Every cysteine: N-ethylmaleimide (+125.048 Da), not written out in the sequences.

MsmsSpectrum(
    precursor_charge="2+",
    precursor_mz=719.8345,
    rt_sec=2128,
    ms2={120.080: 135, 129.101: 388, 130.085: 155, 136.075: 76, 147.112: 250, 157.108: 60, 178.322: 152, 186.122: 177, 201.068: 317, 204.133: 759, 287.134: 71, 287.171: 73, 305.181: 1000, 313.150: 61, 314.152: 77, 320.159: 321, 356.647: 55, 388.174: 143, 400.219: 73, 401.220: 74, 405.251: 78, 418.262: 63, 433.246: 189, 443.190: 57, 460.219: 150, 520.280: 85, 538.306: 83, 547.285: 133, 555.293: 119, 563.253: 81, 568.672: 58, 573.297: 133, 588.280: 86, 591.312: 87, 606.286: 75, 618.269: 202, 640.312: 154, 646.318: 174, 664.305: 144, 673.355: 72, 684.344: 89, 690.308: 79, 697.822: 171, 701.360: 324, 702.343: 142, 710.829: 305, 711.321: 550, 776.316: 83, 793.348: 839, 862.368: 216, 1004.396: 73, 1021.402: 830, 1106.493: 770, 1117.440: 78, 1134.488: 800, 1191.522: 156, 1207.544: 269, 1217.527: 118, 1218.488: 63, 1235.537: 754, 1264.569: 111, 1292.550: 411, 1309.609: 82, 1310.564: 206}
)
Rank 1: REYNTECITGK (prob. 99%)
Molecular formula: C60H95N17O22S
Theoretical neutral mass: 1437.6558 Da
Share of listed intensity explained: 69%
Bonds covered: 7 of 10
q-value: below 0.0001
Precursor neutral mass: 1437.654 Da
Order not shown by the fragments: R1-N4
Matched peaks: y1+ at 147.11 | y2+ at 204.13 | y3+ at 305.18 | y4+ at 418.26 | y5+ at 646.32 | b4+ at 563.25 | b5+ at 664.31 | b6+ at 793.35 | b7+ at 1021.40 | b8+ at 1134.49 | b9+ at 1235.54 | b9++ at 618.27 | b10+ at 1292.55 | y1-H2O+ at 129.10 | y1-NH3+ at 130.09 | y2-H2O+ at 186.12 | y3-H2O+ at 287.17 | y10-H2O+ at 1264.57 | b6-NH3+ at 776.32 | b6-H2O++ at 388.17 | b7-NH3+ at 1004.40 | b8-NH3+ at 1117.44 | b9-H2O+ at 1217.53 | b9-NH3+ at 1218.49 | a8+ at 1106.49 | a9+ at 1207.54 | precursor-H2O++ at 710.83 | precursor-NH3++ at 711.32 | internal CIT at 443.19 | immonium Y at 136.08

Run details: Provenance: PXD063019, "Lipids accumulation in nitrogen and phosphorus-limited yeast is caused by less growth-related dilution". The study covers Yarrowia lipolytica and Rhodotorula toruloides. Experimental condition: strain: IFO0880; material: cells; method: label-free data-dependent acquisition, Orbitrap Fusion Lumos. The sample was digested using trypsin. Acquired with HCD fragmentation.